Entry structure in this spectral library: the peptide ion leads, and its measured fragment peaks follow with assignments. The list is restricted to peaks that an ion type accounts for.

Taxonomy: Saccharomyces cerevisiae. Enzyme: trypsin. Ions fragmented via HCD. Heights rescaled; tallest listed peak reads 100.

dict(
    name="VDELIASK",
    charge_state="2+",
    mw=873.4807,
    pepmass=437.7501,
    ions={101.11: (4, "immonium K"), 102.06: (12, "immonium E"), 129.10: (79, "y1-H2O"), 130.09: (21, "y1-NH3"), 147.11: (48, "y1"), 157.13: (9, "internal IA-CO"), 185.13: (7, "internal IA"), 187.11: (55, "a2"), 199.18: (6, "internal LI-CO"), 201.12: (6, "y4-NH3²⁺"), 215.10: (56, "b2"), 215.14: (11, "internal EL-CO"), 216.14: (8, "y2-H2O"), 217.08: (4, "internal DE-CO"), 225.13: (4, "internal EL-H2O"), 227.18: (5, "internal LI"), 234.15: (52, "y2"), 243.13: (15, "internal EL"), 245.08: (41, "internal DE"), 287.17: (8, "y3-H2O"), 305.18: (72, "y3"), 316.15: (5, "a3"), 326.14: (4, "b3-H2O"), 338.21: (6, "internal ELI-H2O"), 344.15: (13, "b3"), 356.22: (9, "internal ELI"), 358.16: (50, "internal DEL"), 418.27: (42, "y4"), 457.23: (5, "b4"), 471.25: (18, "internal DELI"), 531.35: (30, "y5"), 642.38: (12, "y6-H2O"), 660.39: (53, "y6"), 757.41: (10, "y7-H2O"), 758.40: (4, "y7-NH3"), 775.42: (100, "y7")}
)
Confidence: 99%

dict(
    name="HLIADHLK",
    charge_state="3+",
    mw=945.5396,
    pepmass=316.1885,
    ions={110.07: (100, "immonium H"), 129.10: (11, "y1-H2O"), 130.09: (9, "y1-NH3"), 147.11: (10, "y1"), 199.13: (8, "y3²⁺"), 199.18: (9, "internal LI-CO"), 223.16: (27, "a2"), 225.10: (2, "internal DH-CO"), 227.18: (2, "internal LI"), 251.15: (35, "b2"), 253.09: (10, "internal DH"), 256.65: (1, "y4²⁺"), 260.20: (6, "y2"), 310.19: (2, "precursor-H2O³⁺"), 324.13: (10, "internal ADH"), 335.18: (1, "b6-H2O²⁺"), 344.19: (3, "b6²⁺"), 346.23: (10, "b3-H2O"), 364.24: (9, "b3"), 366.18: (4, "internal DHL"), 397.26: (6, "y3"), 435.27: (3, "b4"), 437.22: (9, "internal IADH"), 512.28: (5, "y4"), 522.30: (2, "a5"), 532.29: (1, "b5-H2O"), 550.30: (14, "b5"), 565.31: (3, "y5-H2O"), 583.32: (13, "y5"), 659.37: (2, "a6"), 687.36: (2, "b6"), 696.41: (4, "y6")}
)
Confidence: 99%